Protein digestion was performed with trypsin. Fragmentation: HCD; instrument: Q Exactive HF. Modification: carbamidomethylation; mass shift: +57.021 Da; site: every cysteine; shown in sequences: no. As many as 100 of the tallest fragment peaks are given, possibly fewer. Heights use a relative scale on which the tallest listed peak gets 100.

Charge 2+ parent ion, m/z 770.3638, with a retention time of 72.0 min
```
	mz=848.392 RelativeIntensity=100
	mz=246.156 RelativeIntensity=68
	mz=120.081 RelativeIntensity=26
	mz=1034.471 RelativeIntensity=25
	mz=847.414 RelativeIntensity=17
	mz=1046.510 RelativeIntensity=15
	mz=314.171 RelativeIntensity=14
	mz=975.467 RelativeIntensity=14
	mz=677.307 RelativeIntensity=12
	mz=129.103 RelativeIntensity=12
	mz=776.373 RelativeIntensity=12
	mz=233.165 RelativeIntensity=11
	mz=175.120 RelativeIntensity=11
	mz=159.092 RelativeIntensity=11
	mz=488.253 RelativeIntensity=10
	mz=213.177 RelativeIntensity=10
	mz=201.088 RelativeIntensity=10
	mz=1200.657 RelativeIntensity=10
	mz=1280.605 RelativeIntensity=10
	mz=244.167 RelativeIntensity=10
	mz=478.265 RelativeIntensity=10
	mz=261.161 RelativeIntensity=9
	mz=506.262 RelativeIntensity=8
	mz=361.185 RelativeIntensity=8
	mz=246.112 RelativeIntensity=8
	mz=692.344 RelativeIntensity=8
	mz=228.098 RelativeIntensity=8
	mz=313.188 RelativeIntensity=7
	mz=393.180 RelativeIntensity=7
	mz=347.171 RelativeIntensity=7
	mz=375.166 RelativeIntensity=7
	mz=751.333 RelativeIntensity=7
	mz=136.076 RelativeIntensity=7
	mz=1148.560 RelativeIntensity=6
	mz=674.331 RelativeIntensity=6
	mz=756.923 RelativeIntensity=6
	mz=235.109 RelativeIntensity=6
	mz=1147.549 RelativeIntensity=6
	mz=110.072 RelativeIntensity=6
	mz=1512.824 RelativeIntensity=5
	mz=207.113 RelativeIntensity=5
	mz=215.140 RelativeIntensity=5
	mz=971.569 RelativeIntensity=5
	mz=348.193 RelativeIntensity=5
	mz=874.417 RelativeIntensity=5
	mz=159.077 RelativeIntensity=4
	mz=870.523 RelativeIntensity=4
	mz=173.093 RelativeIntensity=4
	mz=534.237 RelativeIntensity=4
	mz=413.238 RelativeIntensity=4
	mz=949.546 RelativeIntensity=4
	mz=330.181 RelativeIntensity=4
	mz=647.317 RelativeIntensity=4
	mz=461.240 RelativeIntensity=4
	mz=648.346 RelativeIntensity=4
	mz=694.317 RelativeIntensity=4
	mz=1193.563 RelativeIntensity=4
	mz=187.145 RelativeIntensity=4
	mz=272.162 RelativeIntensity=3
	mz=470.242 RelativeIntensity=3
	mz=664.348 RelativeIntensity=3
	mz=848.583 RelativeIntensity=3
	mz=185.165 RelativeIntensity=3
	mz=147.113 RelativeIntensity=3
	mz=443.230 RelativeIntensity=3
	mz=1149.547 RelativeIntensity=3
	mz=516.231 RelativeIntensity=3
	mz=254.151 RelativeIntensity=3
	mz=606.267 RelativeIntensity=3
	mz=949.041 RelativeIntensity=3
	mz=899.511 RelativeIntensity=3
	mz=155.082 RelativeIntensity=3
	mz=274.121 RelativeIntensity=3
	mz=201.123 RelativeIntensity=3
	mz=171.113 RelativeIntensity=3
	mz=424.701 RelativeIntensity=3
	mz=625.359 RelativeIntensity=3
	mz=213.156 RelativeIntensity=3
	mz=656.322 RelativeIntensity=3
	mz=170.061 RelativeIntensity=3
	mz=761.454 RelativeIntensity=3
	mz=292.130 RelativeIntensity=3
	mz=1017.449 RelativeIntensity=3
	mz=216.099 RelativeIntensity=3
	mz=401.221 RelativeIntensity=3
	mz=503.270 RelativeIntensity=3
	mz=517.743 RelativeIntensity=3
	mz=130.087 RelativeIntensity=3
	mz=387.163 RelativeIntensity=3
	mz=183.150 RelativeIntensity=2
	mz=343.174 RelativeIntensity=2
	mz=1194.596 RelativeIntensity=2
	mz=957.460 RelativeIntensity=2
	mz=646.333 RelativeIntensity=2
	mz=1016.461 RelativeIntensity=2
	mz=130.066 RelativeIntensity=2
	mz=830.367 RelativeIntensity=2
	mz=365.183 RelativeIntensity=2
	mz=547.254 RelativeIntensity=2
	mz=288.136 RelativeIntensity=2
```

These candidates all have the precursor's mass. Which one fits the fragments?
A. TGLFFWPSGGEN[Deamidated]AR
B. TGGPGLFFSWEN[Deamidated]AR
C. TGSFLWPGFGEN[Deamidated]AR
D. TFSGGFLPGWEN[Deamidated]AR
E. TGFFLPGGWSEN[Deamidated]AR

Candidate C: TGSFLWPGFGEN[Deamidated]AR.

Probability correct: 99%
Interpreted peaks:
m/z 175.120: y1
m/z 246.156: y2
m/z 361.185: y3
m/z 547.254: y5
m/z 694.317: y6
m/z 751.333: y7
m/z 848.392: y8
m/z 424.701: y8++
m/z 1034.471: y9
m/z 517.743: y9++
m/z 1147.549: y10
m/z 159.077: b2
m/z 246.112: b3
m/z 393.180: b4
m/z 506.262: b5
m/z 692.344: b6
m/z 343.174: y3-H2O
m/z 1016.461: y9-H2O
m/z 1017.449: y9-NH3
m/z 228.098: b3-H2O
m/z 375.166: b4-H2O
m/z 488.253: b5-H2O
m/z 674.331: b6-H2O
m/z 975.467: b9-H2O
m/z 365.183: a4
m/z 478.265: a5
m/z 664.348: a6
m/z 155.082: int PG
m/z 207.113: int SF-CO
m/z 233.165: int FL-CO
m/z 235.109: int SF
m/z 261.161: int FL
m/z 274.121: int GSF-H2O
m/z 292.130: int GSF
m/z 330.181: int SFL-H2O
m/z 348.193: int SFL
m/z 120.081: imm F
m/z 159.092: imm W
m/z 1148.560: y10 iso1